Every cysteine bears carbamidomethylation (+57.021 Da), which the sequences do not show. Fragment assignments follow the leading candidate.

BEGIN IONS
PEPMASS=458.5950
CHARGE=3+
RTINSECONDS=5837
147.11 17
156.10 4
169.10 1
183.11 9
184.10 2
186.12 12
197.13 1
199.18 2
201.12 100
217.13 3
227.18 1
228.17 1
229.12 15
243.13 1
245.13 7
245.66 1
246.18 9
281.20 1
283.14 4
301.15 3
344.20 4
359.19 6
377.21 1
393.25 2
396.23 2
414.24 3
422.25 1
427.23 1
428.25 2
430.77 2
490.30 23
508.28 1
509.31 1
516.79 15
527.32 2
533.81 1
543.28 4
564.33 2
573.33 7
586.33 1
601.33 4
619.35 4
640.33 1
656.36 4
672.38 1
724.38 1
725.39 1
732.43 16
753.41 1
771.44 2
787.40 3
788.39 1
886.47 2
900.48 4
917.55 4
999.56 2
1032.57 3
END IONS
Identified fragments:
147.11  y1+
246.18  y2+
393.25  y3+
197.13  y3++
490.30  y4+
245.66  y4++
619.35  y5+
732.43  y6+
430.77  y7++
917.55  y8+
1032.57  y9+
516.79  y9++
573.33  y10++
229.12  b2+
228.17  y2-H2O+
601.33  y5-H2O+
422.25  y7-NH3++
508.28  y9-NH3++
564.33  y10-H2O++
201.12  a2+
186.12  internal GK
199.18  internal LL-CO
217.13  internal PF-CO
227.18  internal LL
243.13  internal LE
245.13  internal PF
301.15  internal DGK
344.20  internal PFV
414.24  internal LDGK
428.25  internal GKLE
Leading candidate: DLLDGKLEPFVK
ID confidence: 0.99
Mods: none
Chemical formula: C64H104N14O19
Theoretical neutral mass: 1372.7602 Da
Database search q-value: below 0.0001
Protein match: Protein disulfide-isomerase (erp57, Q587N3)
Measured neutral mass: 1372.763 Da
Stretches of unproven order: D1-L2

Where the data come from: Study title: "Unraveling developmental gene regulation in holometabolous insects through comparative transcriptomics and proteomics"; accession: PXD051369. The biological material was derived from Bombyx mori. Sample details: material: whole animal; time: pupa, day 3 post-pupation; stage: pupa. The proteins underwent trypsin digestion. Acquired on Orbitrap Exploris 480 with HCD.